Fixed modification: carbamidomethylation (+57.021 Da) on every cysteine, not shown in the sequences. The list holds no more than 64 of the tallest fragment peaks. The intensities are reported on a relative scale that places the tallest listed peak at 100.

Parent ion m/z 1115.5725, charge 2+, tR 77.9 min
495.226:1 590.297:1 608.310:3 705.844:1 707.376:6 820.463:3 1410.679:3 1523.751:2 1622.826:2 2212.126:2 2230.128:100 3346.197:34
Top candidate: SYMLLVLPHEGASLQDIESK
Match confidence: weak
Other contenders: nothing close
Peak identities:
| m/z | ion |
|---|---|
| 495.226 | b4 |
| 590.297 | b5-H2O |
| 608.310 | b5 |
| 705.844 | y13^2 |
| 707.376 | b6 |
| 820.463 | b7 |
| 1410.679 | y13 |
| 1523.751 | y14 |
| 1622.826 | y15 |
| 2230.128 | p |

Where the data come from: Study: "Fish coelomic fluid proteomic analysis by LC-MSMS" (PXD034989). The proteins had been digested by trypsin. The mass spectrometer used for acquisition was timsTOF Pro.